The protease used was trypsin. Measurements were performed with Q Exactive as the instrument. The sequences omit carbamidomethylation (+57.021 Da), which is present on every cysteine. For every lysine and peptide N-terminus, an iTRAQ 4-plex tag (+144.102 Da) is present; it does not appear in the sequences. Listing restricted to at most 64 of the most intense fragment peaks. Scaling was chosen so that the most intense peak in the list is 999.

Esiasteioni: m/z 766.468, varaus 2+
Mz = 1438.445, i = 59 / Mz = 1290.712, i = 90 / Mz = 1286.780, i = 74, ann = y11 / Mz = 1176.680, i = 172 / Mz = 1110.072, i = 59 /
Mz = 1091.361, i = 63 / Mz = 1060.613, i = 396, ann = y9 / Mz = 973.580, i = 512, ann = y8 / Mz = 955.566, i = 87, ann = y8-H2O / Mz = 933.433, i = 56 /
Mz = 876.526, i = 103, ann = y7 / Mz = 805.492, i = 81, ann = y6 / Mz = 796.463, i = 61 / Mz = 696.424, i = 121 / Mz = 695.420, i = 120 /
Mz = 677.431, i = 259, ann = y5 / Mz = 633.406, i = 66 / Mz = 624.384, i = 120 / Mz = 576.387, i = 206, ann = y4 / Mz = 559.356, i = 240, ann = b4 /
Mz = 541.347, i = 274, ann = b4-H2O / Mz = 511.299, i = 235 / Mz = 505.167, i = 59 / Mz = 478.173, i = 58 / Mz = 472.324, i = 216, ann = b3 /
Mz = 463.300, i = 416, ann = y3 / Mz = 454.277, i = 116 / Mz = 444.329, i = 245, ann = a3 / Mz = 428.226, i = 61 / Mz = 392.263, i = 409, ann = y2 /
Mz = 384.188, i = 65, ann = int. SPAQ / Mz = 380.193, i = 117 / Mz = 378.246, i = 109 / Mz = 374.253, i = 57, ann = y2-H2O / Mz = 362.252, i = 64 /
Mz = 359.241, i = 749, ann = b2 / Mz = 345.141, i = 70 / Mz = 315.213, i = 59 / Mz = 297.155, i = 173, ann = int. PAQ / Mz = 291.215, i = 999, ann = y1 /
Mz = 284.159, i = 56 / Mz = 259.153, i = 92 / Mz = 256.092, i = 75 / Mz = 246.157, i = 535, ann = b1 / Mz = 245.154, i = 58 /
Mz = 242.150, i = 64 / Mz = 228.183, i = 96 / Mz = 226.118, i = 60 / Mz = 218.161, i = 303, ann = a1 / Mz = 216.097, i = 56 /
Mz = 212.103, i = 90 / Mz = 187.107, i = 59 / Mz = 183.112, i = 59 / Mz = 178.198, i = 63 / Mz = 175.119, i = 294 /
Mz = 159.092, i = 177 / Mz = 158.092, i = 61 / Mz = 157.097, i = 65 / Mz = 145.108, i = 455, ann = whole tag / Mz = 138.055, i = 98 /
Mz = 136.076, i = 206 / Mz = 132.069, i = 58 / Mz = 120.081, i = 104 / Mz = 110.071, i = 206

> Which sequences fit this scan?
TLISPAQTLATK, probability 99%

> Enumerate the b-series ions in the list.
b1, b2, b3 and b4.

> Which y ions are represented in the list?
y1, y2, y3, y4, y5, y6, y7, y8, y9 and y11.

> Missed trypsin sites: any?
No missed cleavages.

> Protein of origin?
T-complex protein 11 (Tcp11, Q01755), residues 551 to 562.